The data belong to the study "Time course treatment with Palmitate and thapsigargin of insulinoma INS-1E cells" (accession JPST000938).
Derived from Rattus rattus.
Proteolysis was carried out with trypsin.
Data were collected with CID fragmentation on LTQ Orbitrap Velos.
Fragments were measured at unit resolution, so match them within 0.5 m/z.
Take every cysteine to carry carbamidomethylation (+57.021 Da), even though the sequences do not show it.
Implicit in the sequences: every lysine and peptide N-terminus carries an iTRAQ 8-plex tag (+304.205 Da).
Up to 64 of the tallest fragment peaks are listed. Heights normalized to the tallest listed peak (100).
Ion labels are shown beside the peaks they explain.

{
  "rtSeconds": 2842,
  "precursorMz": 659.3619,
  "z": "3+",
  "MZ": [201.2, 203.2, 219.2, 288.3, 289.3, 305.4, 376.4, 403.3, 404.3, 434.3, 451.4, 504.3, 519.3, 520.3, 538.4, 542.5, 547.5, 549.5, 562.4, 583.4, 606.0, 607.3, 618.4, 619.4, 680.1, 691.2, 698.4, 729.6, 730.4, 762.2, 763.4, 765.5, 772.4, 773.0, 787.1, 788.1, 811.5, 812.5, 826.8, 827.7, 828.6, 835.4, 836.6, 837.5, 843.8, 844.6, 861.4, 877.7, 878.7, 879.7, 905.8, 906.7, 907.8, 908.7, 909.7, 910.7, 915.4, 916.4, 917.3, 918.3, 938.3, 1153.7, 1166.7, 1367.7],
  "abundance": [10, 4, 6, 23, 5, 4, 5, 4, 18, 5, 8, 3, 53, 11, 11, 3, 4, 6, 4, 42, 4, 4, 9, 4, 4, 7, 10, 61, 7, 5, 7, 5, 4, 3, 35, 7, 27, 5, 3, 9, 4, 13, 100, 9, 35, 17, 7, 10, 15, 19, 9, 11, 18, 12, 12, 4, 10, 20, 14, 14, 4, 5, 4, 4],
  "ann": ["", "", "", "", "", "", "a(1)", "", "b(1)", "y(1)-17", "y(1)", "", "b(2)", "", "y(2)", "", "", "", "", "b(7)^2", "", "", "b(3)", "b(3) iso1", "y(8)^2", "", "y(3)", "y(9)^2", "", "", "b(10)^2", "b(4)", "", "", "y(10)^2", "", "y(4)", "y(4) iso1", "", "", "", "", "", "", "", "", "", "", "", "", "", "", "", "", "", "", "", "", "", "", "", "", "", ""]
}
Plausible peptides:
  VDVFREDLCSK	0.99
Explained intensity: 38%